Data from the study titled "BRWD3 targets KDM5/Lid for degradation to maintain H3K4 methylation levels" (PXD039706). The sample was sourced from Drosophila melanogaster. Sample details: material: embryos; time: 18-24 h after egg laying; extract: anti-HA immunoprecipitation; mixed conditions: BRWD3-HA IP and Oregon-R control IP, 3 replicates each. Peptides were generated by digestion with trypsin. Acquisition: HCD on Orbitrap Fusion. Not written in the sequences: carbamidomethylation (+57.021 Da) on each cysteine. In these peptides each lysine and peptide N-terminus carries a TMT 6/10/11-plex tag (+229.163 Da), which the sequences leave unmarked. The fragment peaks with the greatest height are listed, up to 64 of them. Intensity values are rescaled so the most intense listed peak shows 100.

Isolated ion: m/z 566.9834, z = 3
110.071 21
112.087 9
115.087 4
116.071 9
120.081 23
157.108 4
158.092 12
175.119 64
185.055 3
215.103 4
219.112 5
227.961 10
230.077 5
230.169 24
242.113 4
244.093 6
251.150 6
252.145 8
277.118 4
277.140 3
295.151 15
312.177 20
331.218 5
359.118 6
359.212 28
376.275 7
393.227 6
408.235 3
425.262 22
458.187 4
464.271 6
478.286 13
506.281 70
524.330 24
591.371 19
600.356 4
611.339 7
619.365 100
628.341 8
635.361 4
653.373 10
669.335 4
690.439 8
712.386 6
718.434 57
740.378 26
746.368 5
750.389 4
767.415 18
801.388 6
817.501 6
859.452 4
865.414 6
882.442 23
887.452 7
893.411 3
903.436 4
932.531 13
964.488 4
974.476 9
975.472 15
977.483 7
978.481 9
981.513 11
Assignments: b3 (619.365); b2 (506.281); y1 (175.119); b4 (718.434); b1 (359.212); cleaved tag (230.169); y4 (524.330); y7 (882.442); F immonium (120.081); y3 (425.262); H immonium (110.071); y2 (312.177); a3 (591.371); y6 (767.415); y2-NH3 (295.151); b6 (932.531); a2 (478.286); y1-NH3 (158.092); y8 (981.513); y5 (653.373); R-NH3 immonium (112.087); a4 (690.439); y7-NH3 (865.414); IH internal (251.150); DNE internal (359.118); b5 (817.501); NE internal (244.093); a1 (331.218); DN internal (230.077); y6-NH3 (750.389); y1-H2O (157.108); y8-NH3 (964.488); VD internal (215.103); VDNE internal (458.187); y5-H2O (635.361); y3-NH3 (408.235)
Plausible peptides:
  EFLVVDNEVIHR (0.99)
Modified residues: only the fixed ones
Formula: C74[13C]4H124N19[15N]O22
Monoisotopic mass: 1697.9304 Da
Precursor error: -1.2 ppm
Backbone bonds with an ion: 11 of 11
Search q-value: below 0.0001
Neutral mass: 1697.928 Da
Order taken from the database: none